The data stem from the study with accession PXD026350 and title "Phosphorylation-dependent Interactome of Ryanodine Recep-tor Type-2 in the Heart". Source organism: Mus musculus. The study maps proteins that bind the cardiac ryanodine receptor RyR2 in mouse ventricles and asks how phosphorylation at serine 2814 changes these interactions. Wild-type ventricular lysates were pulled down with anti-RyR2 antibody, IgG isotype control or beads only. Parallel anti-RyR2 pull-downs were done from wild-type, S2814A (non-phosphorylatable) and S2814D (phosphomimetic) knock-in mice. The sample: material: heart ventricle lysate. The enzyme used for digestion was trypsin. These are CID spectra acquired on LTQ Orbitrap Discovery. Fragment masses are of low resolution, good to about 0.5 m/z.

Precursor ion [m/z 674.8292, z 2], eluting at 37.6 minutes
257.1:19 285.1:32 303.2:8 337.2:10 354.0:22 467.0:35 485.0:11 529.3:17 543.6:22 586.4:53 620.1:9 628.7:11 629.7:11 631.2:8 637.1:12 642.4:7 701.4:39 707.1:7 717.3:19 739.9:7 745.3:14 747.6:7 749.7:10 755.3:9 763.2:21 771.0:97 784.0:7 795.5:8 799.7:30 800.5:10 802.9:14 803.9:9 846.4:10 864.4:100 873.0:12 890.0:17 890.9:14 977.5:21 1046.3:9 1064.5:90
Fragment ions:
mz,ion
864.4,y7
1064.5,y9
586.4,y5
701.4,y6
285.1,b2
354.0,b3-H2O
763.2,b6
977.5,y8
257.1,a2
529.3,y4
745.3,b6-H2O
485.0,b4
846.4,y7-H2O
1046.3,b9
631.2,b5-NH3
303.2,y2
Plausible peptides: {"[Carbamidomethyl]-NLSIYDGPEQR": "70%"}